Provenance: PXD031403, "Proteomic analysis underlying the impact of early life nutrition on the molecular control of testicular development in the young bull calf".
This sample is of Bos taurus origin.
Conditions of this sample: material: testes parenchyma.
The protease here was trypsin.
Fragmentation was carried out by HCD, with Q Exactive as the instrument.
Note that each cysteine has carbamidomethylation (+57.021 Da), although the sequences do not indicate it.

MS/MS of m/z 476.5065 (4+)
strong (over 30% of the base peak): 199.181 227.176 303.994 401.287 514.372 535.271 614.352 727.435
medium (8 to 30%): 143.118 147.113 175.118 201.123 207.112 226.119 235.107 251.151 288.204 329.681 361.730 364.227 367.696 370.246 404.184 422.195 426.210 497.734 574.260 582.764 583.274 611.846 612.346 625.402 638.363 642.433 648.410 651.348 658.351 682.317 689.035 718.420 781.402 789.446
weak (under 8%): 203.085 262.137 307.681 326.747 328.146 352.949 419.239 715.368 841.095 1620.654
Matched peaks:
m/z 175.118: y1+ +R
m/z 288.204: y2+ +L
m/z 401.287: y3+ +I
m/z 514.372: y4+ +L
m/z 642.433: y5+ +Q
m/z 370.246: y6++ +P
m/z 422.195: b3+ +HFH
m/z 535.271: b4+ +I
m/z 582.764: b10++
m/z 625.402: y5-NH3+
m/z 361.730: y6-NH3++
m/z 404.184: b3-H2O+
m/z 715.368: b6-H2O+
m/z 574.260: b10-NH3++
Proposed peptide: HFHIPTMENGPQLILR, probability 99%
Chemical formula: C86H135N25O22S | Monoisotopic mass: 1901.9934 Da | Mass error: +1.8 ppm | Share of listed intensity explained: 28% | Bond coverage: 8 of 15 | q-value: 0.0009 | Protein: Branched-chain-amino-acid aminotransferase, mitochondrial (BCAT2, Q5EA40) | Residues: 357-372 | Taxon: Bos taurus | Precursor neutral mass: 1901.997 Da | Stretches of unproven order: H1-H3, P5-G10